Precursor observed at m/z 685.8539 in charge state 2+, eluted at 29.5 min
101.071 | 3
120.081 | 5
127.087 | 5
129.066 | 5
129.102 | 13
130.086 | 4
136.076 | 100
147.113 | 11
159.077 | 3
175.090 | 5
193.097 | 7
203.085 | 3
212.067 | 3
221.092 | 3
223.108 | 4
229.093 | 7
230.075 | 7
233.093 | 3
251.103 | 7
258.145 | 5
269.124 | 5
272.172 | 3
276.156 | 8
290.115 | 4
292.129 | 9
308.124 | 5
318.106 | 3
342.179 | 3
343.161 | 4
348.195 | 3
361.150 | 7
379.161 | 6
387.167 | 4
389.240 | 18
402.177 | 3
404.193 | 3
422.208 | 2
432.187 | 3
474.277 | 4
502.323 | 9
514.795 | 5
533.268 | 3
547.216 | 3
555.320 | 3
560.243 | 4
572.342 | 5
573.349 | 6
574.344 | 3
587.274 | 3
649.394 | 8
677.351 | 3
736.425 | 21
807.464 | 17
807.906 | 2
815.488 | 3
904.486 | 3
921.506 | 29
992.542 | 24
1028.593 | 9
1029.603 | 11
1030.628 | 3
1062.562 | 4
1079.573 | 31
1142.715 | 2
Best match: AGYSANASFILEK (0.99)
Precursor error: +4.0 ppm; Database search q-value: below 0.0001; Neutral mass: 1369.693 Da; Residues the ladder does not order: A1-G2
Ions assigned:
101.071 | 3 [a2]
120.081 | 5 [F immonium]
127.087 | 5 [?]
129.066 | 5 [b2]
129.102 | 13 [y1-H2O]
130.086 | 4 [y1-NH3]
136.076 | 100 [Y immonium]
147.113 | 11 [y1]
159.077 | 3 [int. SA]
175.090 | 5 [?]
193.097 | 7 [int. GY-CO]
203.085 | 3 [?]
212.067 | 3 [?]
221.092 | 3 [int. GY]
223.108 | 4 [int. YS-CO]
229.093 | 7 [?]
230.075 | 7 [?]
233.093 | 3 [int. YS-H2O]
251.103 | 7 [int. YS]
258.145 | 5 [y2-H2O]
269.124 | 5 [?]
272.172 | 3 [?]
276.156 | 8 [y2]
290.115 | 4 [int. GYS-H2O]
292.129 | 9 [b3]
308.124 | 5 [int. GYS]
318.106 | 3 [?]
342.179 | 3 [?]
343.161 | 4 [?]
348.195 | 3 [int. SFI]
361.150 | 7 [b4-H2O]
379.161 | 6 [b4]
387.167 | 4 [?]
389.240 | 18 [y3]
402.177 | 3 [?]
404.193 | 3 [?]
422.208 | 2 [?]
432.187 | 3 [b5-H2O]
474.277 | 4 [?]
502.323 | 9 [y4]
514.795 | 5 [?]
533.268 | 3 [?]
547.216 | 3 [b6-NH3]
555.320 | 3 [?]
560.243 | 4 [?]
572.342 | 5 [?]
573.349 | 6 [?]
574.344 | 3 [?]
587.274 | 3 [?]
649.394 | 8 [y5]
677.351 | 3 [?]
736.425 | 21 [y6]
807.464 | 17 [y7]
807.906 | 2 [?]
815.488 | 3 [?]
904.486 | 3 [y8-NH3]
921.506 | 29 [y8]
992.542 | 24 [y9]
1028.593 | 9 [?]
1029.603 | 11 [?]
1030.628 | 3 [?]
1062.562 | 4 [?]
1079.573 | 31 [y10]
1142.715 | 2 [?]

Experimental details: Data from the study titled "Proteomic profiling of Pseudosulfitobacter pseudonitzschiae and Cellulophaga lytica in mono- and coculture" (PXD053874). Species in the dataset: Cellulophaga lytica and Pseudosulfitobacter pseudonitzschiae. Recorded for this sample: material: cells from agar colonies; medium: RMAR agar (1.2% agar). Peptides were generated by digestion with trypsin. The spectra come from Orbitrap Exploris 480, and fragmentation was by HCD.